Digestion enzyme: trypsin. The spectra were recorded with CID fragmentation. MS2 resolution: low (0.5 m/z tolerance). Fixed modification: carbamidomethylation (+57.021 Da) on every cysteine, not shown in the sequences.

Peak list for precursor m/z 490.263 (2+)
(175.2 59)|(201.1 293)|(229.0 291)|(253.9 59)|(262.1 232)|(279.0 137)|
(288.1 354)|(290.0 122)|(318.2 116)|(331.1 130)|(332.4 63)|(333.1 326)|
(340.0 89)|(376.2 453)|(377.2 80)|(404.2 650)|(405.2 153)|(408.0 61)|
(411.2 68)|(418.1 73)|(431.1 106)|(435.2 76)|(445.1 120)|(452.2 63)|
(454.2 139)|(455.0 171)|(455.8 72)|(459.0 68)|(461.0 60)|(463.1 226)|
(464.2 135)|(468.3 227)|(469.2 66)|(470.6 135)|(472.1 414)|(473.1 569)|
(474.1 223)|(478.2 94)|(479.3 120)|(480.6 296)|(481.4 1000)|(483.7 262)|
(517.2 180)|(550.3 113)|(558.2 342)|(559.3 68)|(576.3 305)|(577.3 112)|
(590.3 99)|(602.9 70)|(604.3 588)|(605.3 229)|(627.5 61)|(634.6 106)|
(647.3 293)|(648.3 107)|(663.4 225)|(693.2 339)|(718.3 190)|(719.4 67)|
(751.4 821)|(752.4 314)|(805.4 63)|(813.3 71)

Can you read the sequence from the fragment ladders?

Precursor: m/z 490.263; charge: 2+; neutral mass: 978.511 Da.

y fragments, read from the C-terminus, starting with one water and one proton (19.018):
y1 175.2: +156.2 = R
y2 262.1: +86.9 = S
y3 333.1: +71.0 = A
y4 404.2: +71.1 = A
y5 517.2: +113.0 = L/I
y6 604.3: +87.1 = S
y7 751.4: +147.1 = F
Interval from the last y ion to the full peptide (MH+): 228.1 = a gap that fits D + L/I, or E + V, or M + P, or N + N (order open)

Here is the b series, read from the N-terminus and starting from a proton (1.007):
b2 229.0: +228.0 = a gap that fits D + L/I, or E + V, or M + P, or N + N (order open)
b3 376.2: +147.2 = F
b4 463.1: +86.9 = S
b5 576.3: +113.2 = L/I
b6 647.3: +71.0 = A
b7 718.3: +71.0 = A
b8 805.4: +87.1 = S
Taking water and the last b ion from MH+ leaves 156.1 = R

These singly charged ions give only part of the sequence: {228.0}FSLAASR. Each L may be isoleucine.

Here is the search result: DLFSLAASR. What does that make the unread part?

228.0 = DL (calculated 228.111)
Peptide mass: 978.513 Da (calculated).

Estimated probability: 0.99
Fragment annotation:
m/z 481.4: parent-H2O++
m/z 751.4: y7+
m/z 404.2: y4+
m/z 604.3: y6+
m/z 376.2: b3+
m/z 558.2: b5-H2O+
m/z 333.1: y3+
m/z 752.4: y7+ isotope
m/z 576.3: b5+
m/z 201.1: a2+
m/z 647.3: b6+
m/z 229.0: b2+
m/z 262.1: y2+
m/z 605.3: y6+ isotope
m/z 463.1: b4+
m/z 718.3: b7+
m/z 517.2: y5+
m/z 405.2: y4+ isotope
m/z 445.1: b4-H2O+
m/z 577.3: b5+ isotope
m/z 648.3: b6+ isotope
m/z 377.2: b3+ isotope
m/z 435.2: a4+
m/z 719.4: b7+ isotope
m/z 805.4: b8+
m/z 175.2: y1+